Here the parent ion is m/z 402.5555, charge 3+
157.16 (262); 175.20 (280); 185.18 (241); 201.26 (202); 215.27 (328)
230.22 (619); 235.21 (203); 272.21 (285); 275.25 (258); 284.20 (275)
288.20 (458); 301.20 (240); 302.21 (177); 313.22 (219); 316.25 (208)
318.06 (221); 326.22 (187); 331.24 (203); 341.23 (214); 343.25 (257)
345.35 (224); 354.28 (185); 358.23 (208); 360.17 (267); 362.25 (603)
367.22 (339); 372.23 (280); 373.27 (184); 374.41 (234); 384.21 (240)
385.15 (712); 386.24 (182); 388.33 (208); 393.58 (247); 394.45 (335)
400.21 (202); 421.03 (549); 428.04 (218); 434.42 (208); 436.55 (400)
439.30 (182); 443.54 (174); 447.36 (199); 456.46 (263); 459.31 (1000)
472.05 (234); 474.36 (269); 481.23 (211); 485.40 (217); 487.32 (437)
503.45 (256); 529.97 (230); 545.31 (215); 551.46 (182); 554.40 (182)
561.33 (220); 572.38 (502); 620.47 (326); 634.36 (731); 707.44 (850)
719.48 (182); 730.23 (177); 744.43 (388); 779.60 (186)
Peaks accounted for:
| m/z | ion |
|---|---|
| 459.31 | y5 |
| 634.36 | b6 |
| 230.22 | y5^2 |
| 362.25 | y4 |
| 572.38 | y6 |
| 436.55 | y9^2 |
| 744.43 | y8 |
| 275.25 | y3 |
| 374.41 | b7^2 |
| 529.97 | y11^2 |
| 316.25 | b3-18 |
| 235.21 | b2 |
Leading candidate: FSVKGDIPSGAK
P(correct): 99%
Other candidates: none found
Molecular formula: C54H88N14O17
Theoretical neutral mass: 1204.6452 Da
Mass error: -0.4 ppm
Cleavages seen: 8 of 11
Protein's organism: Pogona vitticeps
Precursor neutral mass: 1204.645 Da
Order not fixed by the main ion series: G5-D6, G10-K12

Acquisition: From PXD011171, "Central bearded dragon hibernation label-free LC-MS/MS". Sample species: Pogona vitticeps. enzyme=trypsin. Spectra from Orbitrap Fusion Lumos. The fragment scans are low resolution (about ±0.5 m/z).